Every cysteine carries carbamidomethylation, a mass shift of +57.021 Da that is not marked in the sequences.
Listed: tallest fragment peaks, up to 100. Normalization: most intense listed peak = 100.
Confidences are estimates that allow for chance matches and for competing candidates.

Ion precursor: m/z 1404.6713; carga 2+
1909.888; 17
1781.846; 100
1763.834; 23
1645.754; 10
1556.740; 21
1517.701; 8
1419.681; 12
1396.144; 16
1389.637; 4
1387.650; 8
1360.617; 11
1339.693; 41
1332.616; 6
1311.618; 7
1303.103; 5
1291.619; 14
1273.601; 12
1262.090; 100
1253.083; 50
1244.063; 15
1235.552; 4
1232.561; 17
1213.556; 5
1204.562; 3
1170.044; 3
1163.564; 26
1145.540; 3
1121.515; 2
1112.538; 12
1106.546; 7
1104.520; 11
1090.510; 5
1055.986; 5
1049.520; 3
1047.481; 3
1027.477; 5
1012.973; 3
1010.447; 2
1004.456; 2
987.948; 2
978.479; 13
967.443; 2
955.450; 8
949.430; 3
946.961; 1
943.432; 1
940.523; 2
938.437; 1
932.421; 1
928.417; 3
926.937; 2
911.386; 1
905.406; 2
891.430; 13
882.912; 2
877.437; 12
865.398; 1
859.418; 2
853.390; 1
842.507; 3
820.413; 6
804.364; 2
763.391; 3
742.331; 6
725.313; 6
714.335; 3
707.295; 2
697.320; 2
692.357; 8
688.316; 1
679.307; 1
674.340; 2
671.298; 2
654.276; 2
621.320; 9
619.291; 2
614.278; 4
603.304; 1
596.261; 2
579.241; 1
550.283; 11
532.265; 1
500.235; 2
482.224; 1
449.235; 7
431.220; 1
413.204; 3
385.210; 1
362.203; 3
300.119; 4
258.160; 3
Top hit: WVPSDLSNGAPQHQQGGATGGAAATSNTK (very high)
Mods: none
Elemental formula: C117H182N38O43
Calculated monoisotopic mass: 2807.3223 Da
Cleavages seen: 24 of 28
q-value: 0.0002
Precursor neutral mass: 2807.328 Da
Order taken from the database: S7-N8, P11-Q12, N27-K29
Annotation: 1262.090: y27++; 1781.846: y19+; 1253.083: y27-H2O++; 1163.564: y14+; 1763.834: y19-H2O+; 1556.740: y17+; 1909.888: y21+; 1396.144: prec-NH3++; 1291.619: y15+; 891.430: y19++; 978.479: y11+; 1419.681: y16+; 1112.538: y24++; 1273.601: y15-H2O+; 877.437: y10+; 550.283: y5+; 1645.754: b15+; 621.320: y6+; 1517.701: b14+; 692.357: y7+; 955.450: y21++; 1106.546: y13+; 1311.618: y28++; 449.235: y4+; 820.413: y9+; 1303.103: y28-NH3++; 1027.477: b10+; 1213.556: y26++; 1055.986: y23++; 1389.637: b13+; 614.278: PSDLSN internal; 1235.552: b12-NH3+; 300.119: PSD internal; 763.391: y8+; 413.204: PSDL internal; 1049.520: y12+; 1145.540: y14-H2O+; 1170.044: y25++; 362.203: y3+; 258.160: a2+; 1204.562: y26-H2O++; 1047.481: y23-NH3++; 859.418: y10-H2O+; 926.937: y20++; 619.291: PQHQQ internal; 500.235: PSDLS internal; 1010.447: b10-NH3+; 674.340: y7-H2O+; 1121.515: b24-NH3++; 882.912: y19-NH3++; 938.437: b9-H2O+; 603.304: y6-H2O+; 532.265: y5-H2O+; 946.961: y21-NH3++; 431.220: y4-H2O+

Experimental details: The material is from Polytomella sp. SAG 198.80. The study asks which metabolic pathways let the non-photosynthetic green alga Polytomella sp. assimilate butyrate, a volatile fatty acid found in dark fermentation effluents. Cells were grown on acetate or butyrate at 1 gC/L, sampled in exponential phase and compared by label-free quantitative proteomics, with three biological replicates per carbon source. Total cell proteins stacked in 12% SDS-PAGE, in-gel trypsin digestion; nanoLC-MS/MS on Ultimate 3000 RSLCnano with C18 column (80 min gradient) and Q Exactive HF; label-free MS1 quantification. The sample: strain: SAG 198.80; material: cells; medium: HBP medium with butyrate (1 gC/L); time: exponential growth phase. The proteins underwent trypsin digestion. These spectra were measured on Q Exactive HF.